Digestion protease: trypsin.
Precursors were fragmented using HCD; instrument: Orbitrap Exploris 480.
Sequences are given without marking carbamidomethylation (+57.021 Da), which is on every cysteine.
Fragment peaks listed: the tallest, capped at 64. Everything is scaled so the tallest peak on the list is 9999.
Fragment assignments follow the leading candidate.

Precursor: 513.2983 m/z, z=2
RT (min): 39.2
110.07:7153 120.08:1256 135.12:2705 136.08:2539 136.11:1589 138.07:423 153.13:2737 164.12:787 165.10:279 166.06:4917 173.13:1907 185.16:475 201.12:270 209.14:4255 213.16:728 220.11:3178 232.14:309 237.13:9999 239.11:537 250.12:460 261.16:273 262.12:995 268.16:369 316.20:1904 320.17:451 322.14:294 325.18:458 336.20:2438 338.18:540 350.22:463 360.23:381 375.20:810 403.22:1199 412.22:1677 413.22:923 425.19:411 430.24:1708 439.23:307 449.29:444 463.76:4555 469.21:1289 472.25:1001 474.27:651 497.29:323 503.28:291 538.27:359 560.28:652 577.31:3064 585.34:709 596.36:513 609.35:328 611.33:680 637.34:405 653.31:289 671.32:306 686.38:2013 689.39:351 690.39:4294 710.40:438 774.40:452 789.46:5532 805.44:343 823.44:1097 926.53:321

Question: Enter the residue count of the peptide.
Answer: 8 residues.

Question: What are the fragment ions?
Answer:
| m/z | ion |
|---|---|
| 237.13 | b2 |
| 110.07 | immonium H |
| 789.46 | y6 |
| 463.76 | y7²⁺ |
| 690.39 | y5 |
| 209.14 | a2 |
| 577.31 | y4 |
| 153.13 | y1 |
| 135.12 | y1-H2O |
| 136.08 | immonium Y |
| 336.20 | b3 |
| 316.20 | y2 |
| 430.24 | y3 |
| 136.11 | y1-NH3 |
| 120.08 | immonium F |
| 262.12 | int(FN) |
| 413.22 | y3-NH3 |
| 375.20 | int(IFN) |
| 213.16 | int(VI) |
| 560.28 | y4-NH3 |
| 474.27 | int(VIFN) |
| 596.36 | b5 |
| 185.16 | int(VI-CO) |
| 350.22 | int(HVI) |
| 449.29 | b4 |
| 710.40 | b6 |
| 425.19 | int(FNY) |
| 360.23 | int(VIF) |
| 538.27 | int(IFNY) |
| 497.29 | int(HVIF) |
| 926.53 | y7 |
| 261.16 | int(IF) |

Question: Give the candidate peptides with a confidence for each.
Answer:
- VHVIFNYK[+6.0201] (firm, 99%)